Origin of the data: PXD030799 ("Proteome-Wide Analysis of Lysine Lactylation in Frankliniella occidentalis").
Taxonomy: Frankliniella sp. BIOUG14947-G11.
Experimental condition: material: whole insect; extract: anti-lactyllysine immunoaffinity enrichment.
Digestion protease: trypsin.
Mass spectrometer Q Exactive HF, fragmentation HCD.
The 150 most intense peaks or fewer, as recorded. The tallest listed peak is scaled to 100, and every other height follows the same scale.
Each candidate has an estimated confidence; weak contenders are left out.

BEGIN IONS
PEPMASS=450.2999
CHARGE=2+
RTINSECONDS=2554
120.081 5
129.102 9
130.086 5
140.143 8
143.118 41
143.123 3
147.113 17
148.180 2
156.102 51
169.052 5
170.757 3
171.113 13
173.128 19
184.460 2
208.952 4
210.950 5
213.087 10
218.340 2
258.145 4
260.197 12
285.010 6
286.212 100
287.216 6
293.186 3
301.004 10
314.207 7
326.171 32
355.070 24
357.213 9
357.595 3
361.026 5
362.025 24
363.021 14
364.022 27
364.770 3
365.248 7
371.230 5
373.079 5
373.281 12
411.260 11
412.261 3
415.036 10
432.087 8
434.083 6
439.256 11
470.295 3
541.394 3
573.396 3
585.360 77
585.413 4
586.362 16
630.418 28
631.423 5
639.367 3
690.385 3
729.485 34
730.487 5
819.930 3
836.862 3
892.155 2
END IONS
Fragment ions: 147.11 y1+; 260.20 y2+; 373.28 y3+; 573.40 y4+; 630.42 y5+; 729.49 y6+; 365.25 y6++; 171.11 b2+; 129.10 y1-H2O+; 130.09 y1-NH3+; 143.12 a2+; 357.21 internal VGK(+72.02); 371.23 internal GK(+72.02)I; 470.30 internal LVGK(+72.02); 631.42 y5+ isotope; 730.49 y6+ isotope
Interpretation: GLVGK(+72.02)IIK
Probability: 0.90
Modified residues: lactylation on K5; Formula: C42H78N10O11; Calculated monoisotopic mass: 898.5852 Da; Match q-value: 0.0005; Measured neutral mass: 898.585 Da